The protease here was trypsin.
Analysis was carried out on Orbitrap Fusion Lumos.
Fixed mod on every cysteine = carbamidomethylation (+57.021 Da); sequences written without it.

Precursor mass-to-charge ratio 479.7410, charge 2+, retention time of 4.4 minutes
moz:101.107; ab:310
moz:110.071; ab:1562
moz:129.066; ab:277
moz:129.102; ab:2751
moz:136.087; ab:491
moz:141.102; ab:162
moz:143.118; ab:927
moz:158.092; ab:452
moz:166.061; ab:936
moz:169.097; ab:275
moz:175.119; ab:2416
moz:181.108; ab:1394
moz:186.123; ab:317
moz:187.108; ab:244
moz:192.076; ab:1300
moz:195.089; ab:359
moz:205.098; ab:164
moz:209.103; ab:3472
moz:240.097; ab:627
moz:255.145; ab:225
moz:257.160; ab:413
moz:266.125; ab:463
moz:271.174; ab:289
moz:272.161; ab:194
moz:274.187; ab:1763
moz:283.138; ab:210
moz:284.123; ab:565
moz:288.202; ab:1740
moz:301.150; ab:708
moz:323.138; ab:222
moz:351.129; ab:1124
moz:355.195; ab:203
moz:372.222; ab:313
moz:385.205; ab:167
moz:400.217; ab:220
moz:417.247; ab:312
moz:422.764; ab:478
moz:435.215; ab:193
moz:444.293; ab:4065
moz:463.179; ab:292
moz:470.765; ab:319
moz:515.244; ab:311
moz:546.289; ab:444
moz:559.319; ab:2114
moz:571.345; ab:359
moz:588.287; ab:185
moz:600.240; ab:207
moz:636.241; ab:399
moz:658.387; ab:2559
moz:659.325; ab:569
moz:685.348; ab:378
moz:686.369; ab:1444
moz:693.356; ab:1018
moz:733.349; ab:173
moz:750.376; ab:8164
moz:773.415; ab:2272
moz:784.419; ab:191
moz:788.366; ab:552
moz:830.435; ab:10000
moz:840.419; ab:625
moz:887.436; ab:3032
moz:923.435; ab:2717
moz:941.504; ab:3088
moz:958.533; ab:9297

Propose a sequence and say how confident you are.
AHGFEEIR (confidence 99%)

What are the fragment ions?
110.071 (imm. H), 158.092 (y1-NH3), 175.119 (y1), 181.108 (a2), 209.103 (b2), 266.125 (b3), 271.174 (y2-NH3), 288.202 (y2), 400.217 (y3-NH3), 417.247 (y3), 435.215 (y7-H2O 2+), 463.179 (internal GFEE), 546.289 (y4), 693.356 (y5), 733.349 (y6-NH3), 750.376 (y6), 887.436 (y7)
Further peaks fit a co-eluting peptide: KGDVDGLVR (2+, m/z 479.77): 186.123 (b2), 274.187 (y2), 301.150 (b3), 444.293 (y4), 515.244 (b5), 559.319 (y5), 658.387 (y6), 685.348 (b7), 773.415 (y7), 784.419 (b8), 830.435 (y8)